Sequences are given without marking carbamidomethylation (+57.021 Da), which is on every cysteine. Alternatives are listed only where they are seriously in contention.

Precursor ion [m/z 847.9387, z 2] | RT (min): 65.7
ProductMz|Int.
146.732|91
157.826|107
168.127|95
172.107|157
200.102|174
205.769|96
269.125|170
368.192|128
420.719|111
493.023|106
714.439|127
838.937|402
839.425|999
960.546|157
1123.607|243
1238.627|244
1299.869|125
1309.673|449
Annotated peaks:
960.546,y8
1123.607,y9 +Y
1238.627,y10 +D
1309.673,y11 +A
200.102,b2 +QA
269.125,b3-H2O
368.192,b4-H2O
172.107,a2
838.937,precursor-H2O++
839.425,precursor-NH3++
First choice: QASVADYEETVKKAR
P(correct): 90%
Lower-ranked matches: nothing close
PTMs: none
Elemental formula: C72H119N21O26
Calculated monoisotopic mass: 1693.8635 Da
Error: -0.4 ppm
Protein match: Alpha-aminoadipic semialdehyde dehydrogenase (ALDH7A1, P49419)
Position in protein: 82-96

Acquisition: Organisms in this study: Homo sapiens and Mus musculus. Digested with trypsin. Data were collected on Q Exactive.